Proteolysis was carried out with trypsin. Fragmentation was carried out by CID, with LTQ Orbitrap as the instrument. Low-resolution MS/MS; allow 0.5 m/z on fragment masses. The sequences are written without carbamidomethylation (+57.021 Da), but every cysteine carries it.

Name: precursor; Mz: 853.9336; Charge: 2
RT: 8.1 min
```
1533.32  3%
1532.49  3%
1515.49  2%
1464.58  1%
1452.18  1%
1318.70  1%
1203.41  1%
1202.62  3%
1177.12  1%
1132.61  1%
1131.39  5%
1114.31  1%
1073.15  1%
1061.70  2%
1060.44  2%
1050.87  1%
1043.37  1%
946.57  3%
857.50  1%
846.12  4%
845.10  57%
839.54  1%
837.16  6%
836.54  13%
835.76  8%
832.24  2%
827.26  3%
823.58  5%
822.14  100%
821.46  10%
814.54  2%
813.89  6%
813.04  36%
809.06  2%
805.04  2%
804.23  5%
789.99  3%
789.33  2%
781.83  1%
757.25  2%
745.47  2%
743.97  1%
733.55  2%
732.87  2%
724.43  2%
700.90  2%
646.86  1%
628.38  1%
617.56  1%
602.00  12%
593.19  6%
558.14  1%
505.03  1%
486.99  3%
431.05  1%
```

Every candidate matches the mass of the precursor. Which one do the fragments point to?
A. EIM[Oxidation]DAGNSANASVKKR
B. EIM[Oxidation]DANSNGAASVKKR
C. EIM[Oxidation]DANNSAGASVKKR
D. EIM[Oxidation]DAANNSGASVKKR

The answer is D. Series b and y, matched ions: 11 for A, 11 for B, 13 for C and 16 for D.

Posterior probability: 99%
Peak identities: 486.99 b4-H2O, 602.00 y12++, 789.33 y15++, 814.54 y8-H2O, 845.10 p-H2O++, 946.57 y9, 1060.44 y10, 1131.39 y11, 1202.62 y12, 1515.49 b15-NH3, 1532.49 b15, 1533.32 b15 13C